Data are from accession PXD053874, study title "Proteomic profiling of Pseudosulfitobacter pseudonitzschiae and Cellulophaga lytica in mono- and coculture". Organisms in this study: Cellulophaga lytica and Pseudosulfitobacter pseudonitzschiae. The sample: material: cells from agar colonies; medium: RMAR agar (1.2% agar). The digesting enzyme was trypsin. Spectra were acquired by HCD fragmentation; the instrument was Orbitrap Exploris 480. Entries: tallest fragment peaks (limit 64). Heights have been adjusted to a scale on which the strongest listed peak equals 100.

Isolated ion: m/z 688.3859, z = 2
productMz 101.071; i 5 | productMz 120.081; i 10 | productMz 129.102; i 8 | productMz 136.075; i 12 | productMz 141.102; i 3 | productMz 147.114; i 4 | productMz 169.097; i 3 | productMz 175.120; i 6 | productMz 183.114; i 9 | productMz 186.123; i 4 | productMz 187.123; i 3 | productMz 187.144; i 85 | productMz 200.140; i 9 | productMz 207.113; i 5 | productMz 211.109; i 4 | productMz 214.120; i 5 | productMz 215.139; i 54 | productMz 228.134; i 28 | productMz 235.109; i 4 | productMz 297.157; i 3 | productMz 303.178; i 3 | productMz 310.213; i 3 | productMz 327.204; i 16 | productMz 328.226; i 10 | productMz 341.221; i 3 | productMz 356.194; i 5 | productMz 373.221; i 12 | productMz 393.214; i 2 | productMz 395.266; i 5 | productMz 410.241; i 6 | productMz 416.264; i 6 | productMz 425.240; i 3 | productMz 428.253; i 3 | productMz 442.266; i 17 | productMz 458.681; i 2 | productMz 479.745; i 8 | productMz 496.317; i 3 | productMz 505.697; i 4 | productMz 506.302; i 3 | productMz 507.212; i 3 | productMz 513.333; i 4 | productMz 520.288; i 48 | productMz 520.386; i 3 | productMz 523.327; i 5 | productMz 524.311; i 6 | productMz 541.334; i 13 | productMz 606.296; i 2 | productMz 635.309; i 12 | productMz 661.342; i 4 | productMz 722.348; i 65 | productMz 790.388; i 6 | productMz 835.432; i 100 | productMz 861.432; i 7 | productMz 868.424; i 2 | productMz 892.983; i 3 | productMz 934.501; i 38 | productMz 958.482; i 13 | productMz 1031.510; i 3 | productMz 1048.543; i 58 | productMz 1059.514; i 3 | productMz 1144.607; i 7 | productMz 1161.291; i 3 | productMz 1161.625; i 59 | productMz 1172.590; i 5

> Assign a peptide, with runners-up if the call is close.
* TILNVISDFPTR (0.99)

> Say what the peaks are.
175.120,y1
373.221,y3
520.288,y4
635.309,y5
722.348,y6
835.432,y7
934.501,y8
1048.543,y9
1161.625,y10
215.139,b2
328.226,b3
442.266,b4
541.334,b5
356.194,y3-NH3
1031.510,y9-NH3
1144.607,y10-NH3
310.213,b3-H2O
425.240,b4-NH3
523.327,b5-H2O
524.311,b5-NH3
187.144,a2
186.123,internal-NV-CO
200.140,internal-LN-CO
214.120,internal-NV
228.134,internal-LN
327.204,internal-LNV
341.221,internal-ILN
120.081,immonium F

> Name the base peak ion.
At m/z 835.432: y7, corresponding to the last 7 residues (ISDFPTR), charge 1+.

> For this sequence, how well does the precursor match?
The error is +4.7 ppm, given a calculated m/z of 688.3826.

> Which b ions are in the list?
b2, b3, b4 and b5.

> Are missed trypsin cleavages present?
No, none.